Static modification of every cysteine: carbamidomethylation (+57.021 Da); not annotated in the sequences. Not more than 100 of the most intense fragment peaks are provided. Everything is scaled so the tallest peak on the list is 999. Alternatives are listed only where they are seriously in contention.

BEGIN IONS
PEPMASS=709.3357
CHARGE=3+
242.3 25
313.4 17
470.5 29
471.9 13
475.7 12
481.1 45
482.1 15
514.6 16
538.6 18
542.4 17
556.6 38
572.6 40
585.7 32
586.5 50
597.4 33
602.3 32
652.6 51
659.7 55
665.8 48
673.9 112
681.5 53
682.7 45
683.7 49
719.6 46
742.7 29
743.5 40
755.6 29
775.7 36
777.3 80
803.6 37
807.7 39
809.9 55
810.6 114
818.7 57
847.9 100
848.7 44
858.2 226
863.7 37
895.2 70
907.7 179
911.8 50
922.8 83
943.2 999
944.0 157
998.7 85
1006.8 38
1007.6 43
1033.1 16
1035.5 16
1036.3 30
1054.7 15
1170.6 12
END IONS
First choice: IQAVTEAEDDDWFETKTK
Confidence: 99%
Modified residues: none | Calculated mass: 2124.9851 Da | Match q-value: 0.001 | Source protein: Small acidic protein-like domain-containing protein (A0A8V0Z2L1) | Residues: 36-53
Fragment ions: 807.7 y13++, 858.2 y14++ +T, 907.7 y15++ +V, 943.2 y16++ +A, 242.3 b2 +IQ

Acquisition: The origin of the sample is Gallus gallus. The protease used was trypsin. Analysis was carried out on LTQ Orbitrap Velos. Fragment tolerance: 0.5 m/z.